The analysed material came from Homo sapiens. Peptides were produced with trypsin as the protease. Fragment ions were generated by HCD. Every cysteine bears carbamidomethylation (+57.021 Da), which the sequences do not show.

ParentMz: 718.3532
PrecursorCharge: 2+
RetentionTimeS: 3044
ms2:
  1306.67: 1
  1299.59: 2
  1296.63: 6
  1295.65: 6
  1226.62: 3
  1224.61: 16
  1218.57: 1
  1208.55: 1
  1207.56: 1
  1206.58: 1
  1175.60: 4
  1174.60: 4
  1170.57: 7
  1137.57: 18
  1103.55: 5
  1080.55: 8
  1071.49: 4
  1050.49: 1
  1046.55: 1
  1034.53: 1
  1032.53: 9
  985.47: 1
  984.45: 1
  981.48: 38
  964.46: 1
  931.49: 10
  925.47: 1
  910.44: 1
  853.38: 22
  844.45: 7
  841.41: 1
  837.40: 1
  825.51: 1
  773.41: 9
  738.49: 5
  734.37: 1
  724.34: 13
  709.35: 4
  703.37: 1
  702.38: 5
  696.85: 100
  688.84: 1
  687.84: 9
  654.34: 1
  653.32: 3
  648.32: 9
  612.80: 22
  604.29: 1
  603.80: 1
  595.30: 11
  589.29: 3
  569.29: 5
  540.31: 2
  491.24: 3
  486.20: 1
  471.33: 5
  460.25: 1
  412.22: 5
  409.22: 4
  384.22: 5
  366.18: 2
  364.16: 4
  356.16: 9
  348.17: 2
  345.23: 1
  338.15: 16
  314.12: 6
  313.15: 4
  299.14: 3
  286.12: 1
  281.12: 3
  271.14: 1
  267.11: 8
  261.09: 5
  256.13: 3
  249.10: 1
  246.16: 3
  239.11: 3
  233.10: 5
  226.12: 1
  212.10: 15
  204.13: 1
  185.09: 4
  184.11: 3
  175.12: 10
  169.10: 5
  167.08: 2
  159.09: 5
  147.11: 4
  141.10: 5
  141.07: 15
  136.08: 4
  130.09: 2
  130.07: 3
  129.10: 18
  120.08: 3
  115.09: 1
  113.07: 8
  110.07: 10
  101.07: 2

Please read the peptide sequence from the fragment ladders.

A neutral mass of 1434.692 Da follows from the precursor at m/z 718.3532 with charge 2+.

The y series is read from the C-terminus and starts from water plus a proton (19.018):
y1 175.12: +156.10 = R
y2 246.16: +71.04 = A
y3 409.22: +163.06 = Y
y4 595.30: +186.08 = W
y5 724.34: +129.04 = E
y6 853.38: +129.04 = E
y7 981.48: +128.10 = K
y8 1080.55: +99.07 = V
y9 1137.57: +57.02 = G
y10 1224.61: +87.04 = S
y11 1295.65: +71.04 = A
MH+ minus the last y ion: 140.05 = P with the terminal +43.01

b-ion series, N-terminus onward, starting at 1.007 (a proton):
b1 141.07: +140.06 = P with the terminal +43.01
b2 212.10: +71.03 = A
b3 299.14: +87.04 = S
b4 356.16: +57.02 = G
b 841.41: +485.25 = an unresolved gap

Match = (+43.01)-PASGVKEEWYAR, mass (calc.) = 1434.689 Da.

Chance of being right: 99%
Explained peaks: 175.12 = y(1), 246.16 = y(2), 409.22 = y(3), 595.30 = y(4), 724.34 = y(5), 853.38 = y(6), 981.48 = y(7), 491.24 = y(7)^2+, 1080.55 = y(8), 1137.57 = y(9), 569.29 = y(9)^2+, 1224.61 = y(10), 612.80 = y(10)^2+, 1295.65 = y(11), 648.32 = y(11)^2+, 141.07 = b(1), 212.10 = b(2), 299.14 = b(3), 356.16 = b(4), 841.41 = b(8), 964.46 = y(7)-NH3, 1206.58 = y(10)-H2O, 1207.56 = y(10)-NH3, 603.80 = y(10)-H2O^2+, 604.29 = y(10)-NH3^2+, 281.12 = b(3)-H2O, 338.15 = b(4)-H2O, 348.17 = b(7)-NH3^2+, 113.07 = a(1), 184.11 = a(2), 271.14 = a(3), 709.35 = precursor-H2O^2+, 136.08 = imm(Y), 159.09 = imm(W)